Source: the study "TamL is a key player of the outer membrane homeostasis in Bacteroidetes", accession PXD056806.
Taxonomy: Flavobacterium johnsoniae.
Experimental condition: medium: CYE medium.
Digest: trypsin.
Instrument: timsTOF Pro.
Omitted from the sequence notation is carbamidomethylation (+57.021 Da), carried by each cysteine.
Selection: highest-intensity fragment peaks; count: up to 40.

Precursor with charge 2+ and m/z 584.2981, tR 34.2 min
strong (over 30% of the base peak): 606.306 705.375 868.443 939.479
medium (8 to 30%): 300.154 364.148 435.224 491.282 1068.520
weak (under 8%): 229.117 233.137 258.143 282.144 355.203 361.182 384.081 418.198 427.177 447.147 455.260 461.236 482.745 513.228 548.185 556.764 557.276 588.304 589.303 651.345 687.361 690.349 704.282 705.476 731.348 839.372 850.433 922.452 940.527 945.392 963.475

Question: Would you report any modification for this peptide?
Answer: No reportable modification.

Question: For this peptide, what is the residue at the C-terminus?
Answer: Lysine, symbol K.

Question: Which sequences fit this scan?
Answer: VEAYVDGLSSK [high, 99%]

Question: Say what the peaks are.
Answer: y9 = 939.479 | y8 = 868.443 | y6 = 606.306 | y7 = 705.375 | y10 = 1068.520 | b3 = 300.154 | int EAY = 364.148 | y5 = 491.282 | y9-H2O++ = 461.236 | b3-H2O = 282.144 | y9-NH3 = 922.452 | y8-H2O = 850.433 | int GLS = 258.143 | b2 = 229.117 | y7-H2O = 687.361 | y6-H2O = 588.304

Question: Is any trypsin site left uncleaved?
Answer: It has none.

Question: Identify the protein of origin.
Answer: Starch-binding associating with outer membrane (SAMN05444388_103165, A0A1M5KPU8), residues 455 to 465.

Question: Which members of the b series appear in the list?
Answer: b2 and b3.